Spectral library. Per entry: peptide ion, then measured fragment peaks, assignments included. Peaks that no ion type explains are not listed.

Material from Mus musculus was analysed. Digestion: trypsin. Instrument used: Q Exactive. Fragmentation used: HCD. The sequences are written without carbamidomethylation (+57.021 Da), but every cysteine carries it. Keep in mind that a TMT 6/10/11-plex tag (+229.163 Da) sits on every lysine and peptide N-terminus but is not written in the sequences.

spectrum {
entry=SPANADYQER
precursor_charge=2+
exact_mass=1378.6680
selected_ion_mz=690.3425
mz[230.171]=100 (tag ion)
mz[595.284]=86 (y4)
mz[175.119]=54 (y1)
mz[317.203]=54 (b1)
mz[785.400]=45 (b6)
mz[289.208]=43 (a1)
mz[136.076]=33 (imm Y)
mz[1063.482]=21 (y9)
mz[599.336]=18 (b4)
mz[158.093]=13 (y1-NH3)
mz[469.205]=12 (int(PANAD))
mz[485.294]=12 (b3)
mz[283.141]=9 (int(PAN))
mz[287.135]=8 (y2-NH3)
mz[354.178]=8 (int(PANA))
mz[670.374]=8 (b5)
mz[112.088]=7 (imm R-NH3)
mz[304.162]=7 (y2)
mz[642.377]=5 (a5)
mz[948.461]=5 (b7)
mz[966.426]=4 (y8)
}
Confidence in the match: 99%

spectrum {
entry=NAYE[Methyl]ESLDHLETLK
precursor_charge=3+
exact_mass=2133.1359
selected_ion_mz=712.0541
mz[110.072]=100 (imm H)
mz[376.275]=54 (y1)
mz[230.170]=44 (tag ion)
mz[719.449]=38 (y4)
mz[590.407]=35 (y3)
mz[1165.557]=33 (b8)
mz[578.314]=29 (b3)
mz[850.414]=20 (b5)
mz[489.360]=20 (y2)
mz[832.533]=19 (y5)
mz[415.250]=16 (b2)
mz[721.370]=16 (b4)
mz[651.811]=14 (b9++)
mz[253.093]=14 (int(DH))
mz[937.446]=13 (b6)
mz[701.439]=12 (y4-H2O)
mz[344.213]=12 (b1)
mz[251.150]=12 (int(HL))
mz[225.098]=11 (int(DH-CO))
mz[223.155]=9 (int(HL-CO))
mz[919.436]=7 (b6-H2O)
mz[387.255]=7 (a2)
mz[136.076]=6 (imm Y)
mz[550.319]=5 (a3)
mz[366.178]=4 (int(LDH))
mz[173.129]=4 (int(SL-CO))
mz[969.597]=4 (y6)
mz[1050.529]=4 (b7)
mz[1032.516]=3 (b7-H2O)
mz[316.218]=3 (a1)
mz[485.296]=3 (y6++)
mz[316.150]=3 (int(SLD))
mz[909.453]=3 (a6)
mz[642.805]=3 (b9-H2O++)
mz[201.123]=3 (int(SL))
mz[1148.530]=3 (b8-NH3)
mz[102.055]=3 (imm E)
mz[572.397]=2 (y3-H2O)
mz[693.379]=2 (a4)
mz[822.418]=2 (a5)
}
Confidence in the match: 90%

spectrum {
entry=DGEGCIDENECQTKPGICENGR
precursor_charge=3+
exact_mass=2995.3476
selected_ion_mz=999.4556
mz[230.170]=100 (tag ion)
mz[902.414]=98 (y8)
mz[976.425]=52 (b7)
mz[345.197]=42 (b1)
mz[531.261]=27 (b3)
mz[748.311]=25 (b5)
mz[346.183]=24 (y3)
mz[635.254]=17 (y5)
mz[993.786]=17 (parent-NH3+++)
mz[175.119]=17 (y1)
mz[1011.477]=16 (y15++ M+1)
mz[861.397]=16 (b6)
mz[503.267]=13 (a3)
mz[588.283]=13 (b4)
mz[402.219]=12 (b2)
mz[885.388]=12 (y8-NH3)
mz[329.156]=12 (y3-NH3)
mz[720.318]=10 (a5)
mz[1010.969]=10 (y15++)
mz[1105.466]=10 (b8)
mz[1047.973]=10 (b14++)
mz[1348.550]=10 (b10)
mz[1039.472]=9 (b14-NH3++)
mz[232.140]=8 (y2)
mz[155.081]=8 (int(PG))
mz[630.843]=5 (y9++ M+1)
mz[805.359]=5 (y7)
mz[825.407]=5 (y12++ M+1)
mz[946.450]=4 (y14++)
mz[158.093]=4 (y1-NH3)
mz[1259.667]=4 (y9)
mz[630.340]=4 (y9++)
mz[1038.969]=4 (b14-H2O++)
mz[475.226]=4 (y4)
mz[736.382]=4 (y11-NH3++)
mz[404.125]=4 (int(NEC))
mz[374.223]=4 (a2)
mz[824.903]=4 (y12++)
mz[618.230]=4 (y5-NH3)
mz[244.094]=4 (int(EN))
mz[1219.505]=4 (b9)
mz[226.082]=3 (int(EN-H2O))
mz[680.862]=3 (y10++)
mz[229.119]=3 (int(ID))
mz[1002.462]=3 (y15-NH3++)
mz[880.921]=3 (y13-NH3++)
mz[1360.724]=3 (y10)
}
Confidence in the match: 99%